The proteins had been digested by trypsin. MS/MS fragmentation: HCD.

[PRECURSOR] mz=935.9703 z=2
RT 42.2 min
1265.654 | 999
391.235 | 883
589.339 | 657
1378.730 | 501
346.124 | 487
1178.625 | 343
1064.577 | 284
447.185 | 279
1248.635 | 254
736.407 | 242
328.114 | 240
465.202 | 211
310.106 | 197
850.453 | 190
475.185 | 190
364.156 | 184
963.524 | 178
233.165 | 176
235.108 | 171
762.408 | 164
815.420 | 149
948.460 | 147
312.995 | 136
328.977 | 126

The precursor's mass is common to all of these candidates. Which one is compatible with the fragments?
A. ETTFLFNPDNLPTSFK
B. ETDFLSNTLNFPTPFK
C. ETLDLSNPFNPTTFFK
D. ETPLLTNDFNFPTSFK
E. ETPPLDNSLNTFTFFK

Candidate B, ETDFLSNTLNFPTPFK.

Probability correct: 99%
Fragment annotation: 391.235 [y3], 589.339 [y5], 736.407 [y6], 850.453 [y7], 963.524 [y8], 1064.577 [y9], 1178.625 [y10], 1265.654 [y11], 1378.730 [y12], 346.124 [b3], 1248.635 [y11-17], 328.114 [b3-18], 475.185 [b4-18]